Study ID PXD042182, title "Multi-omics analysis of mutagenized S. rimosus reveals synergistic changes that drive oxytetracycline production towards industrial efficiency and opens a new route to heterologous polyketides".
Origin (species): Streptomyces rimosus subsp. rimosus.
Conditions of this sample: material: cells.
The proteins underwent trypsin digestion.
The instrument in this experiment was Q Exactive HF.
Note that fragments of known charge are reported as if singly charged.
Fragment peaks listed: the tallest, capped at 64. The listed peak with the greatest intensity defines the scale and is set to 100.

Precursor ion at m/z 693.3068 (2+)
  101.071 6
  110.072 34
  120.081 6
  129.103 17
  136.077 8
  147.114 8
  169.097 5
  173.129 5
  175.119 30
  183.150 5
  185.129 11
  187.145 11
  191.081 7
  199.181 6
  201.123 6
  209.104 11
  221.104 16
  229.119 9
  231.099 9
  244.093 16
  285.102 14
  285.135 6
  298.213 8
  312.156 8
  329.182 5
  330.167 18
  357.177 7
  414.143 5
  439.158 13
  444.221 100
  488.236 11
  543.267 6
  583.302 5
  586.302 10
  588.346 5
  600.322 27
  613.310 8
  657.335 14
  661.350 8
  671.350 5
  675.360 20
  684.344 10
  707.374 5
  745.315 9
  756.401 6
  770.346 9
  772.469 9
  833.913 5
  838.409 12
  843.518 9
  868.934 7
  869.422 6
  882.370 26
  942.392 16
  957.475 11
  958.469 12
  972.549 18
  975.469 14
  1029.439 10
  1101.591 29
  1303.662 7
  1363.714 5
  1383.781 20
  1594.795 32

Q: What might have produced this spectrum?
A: GDALFHEGDPGDR
Reliability: almost certain

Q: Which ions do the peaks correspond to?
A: Imm-H 110.072, Imm-F 120.081, y1 175.119, b3 244.093, a4 329.182, b4 357.177, internal-HEGD 439.158, y4 444.221, y7 745.315, b7 770.346, y8 882.370, b9 942.392, y9 1029.439

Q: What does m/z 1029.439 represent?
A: What appears at m/z 1029.439 is y9, namely the last 9 residues (FHEGDPGDR), charge 1+.

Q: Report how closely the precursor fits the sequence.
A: Taking 693.3077 as the calculated m/z, the error equals -1.2 ppm.

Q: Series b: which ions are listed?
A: b3, b4, b7 and b9.